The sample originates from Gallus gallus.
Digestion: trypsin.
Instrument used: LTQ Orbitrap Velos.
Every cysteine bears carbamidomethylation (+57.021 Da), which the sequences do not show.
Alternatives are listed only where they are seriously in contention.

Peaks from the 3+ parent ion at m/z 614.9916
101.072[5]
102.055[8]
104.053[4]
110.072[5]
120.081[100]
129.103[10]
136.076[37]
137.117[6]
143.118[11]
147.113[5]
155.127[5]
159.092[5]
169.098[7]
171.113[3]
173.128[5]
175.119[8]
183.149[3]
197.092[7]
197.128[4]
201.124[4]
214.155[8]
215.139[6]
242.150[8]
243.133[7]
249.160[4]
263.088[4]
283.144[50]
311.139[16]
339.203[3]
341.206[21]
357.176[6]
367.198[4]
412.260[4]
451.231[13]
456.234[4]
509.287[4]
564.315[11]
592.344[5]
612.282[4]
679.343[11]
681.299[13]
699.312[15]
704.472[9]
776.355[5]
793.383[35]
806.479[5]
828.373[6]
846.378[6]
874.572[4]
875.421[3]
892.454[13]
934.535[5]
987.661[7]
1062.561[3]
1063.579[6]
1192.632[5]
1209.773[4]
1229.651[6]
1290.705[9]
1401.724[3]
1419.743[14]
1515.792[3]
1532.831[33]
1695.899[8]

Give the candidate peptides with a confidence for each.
{"FYLENLEQTIK(+8.01)DWK(+8.01)": 0.99}

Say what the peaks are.
120.081  imm F
283.144  a2
136.076  imm Y
1532.831  y12
341.206  y2
311.139  b2
1419.743  y11
1290.705  y10
102.055  imm E
1695.899  y13
243.133  LE internal
1063.579  y8
215.139  TI internal
357.176  LEN internal
137.117  y1-18
592.344  y4
159.092  imm W
806.479  y6
155.127  y1
101.072  imm Q
934.535  y7
456.234  y3
197.128  TI-18 internal

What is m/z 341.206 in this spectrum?
The peak at m/z 341.206 is the ion y2, which here means the last 2 residues (WK), charge 1+.

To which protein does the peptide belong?
Nucleolar complex protein 3 homolog (NOC3L, A0A8V0Z576), residues 305 to 318.

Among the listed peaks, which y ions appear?
y1, y2, y3, y4, y6, y7, y8, y10, y11, y12 and y13.

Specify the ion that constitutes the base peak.
You are looking at imm F at m/z 120.081, which corresponds to the immonium ion of phenylalanine.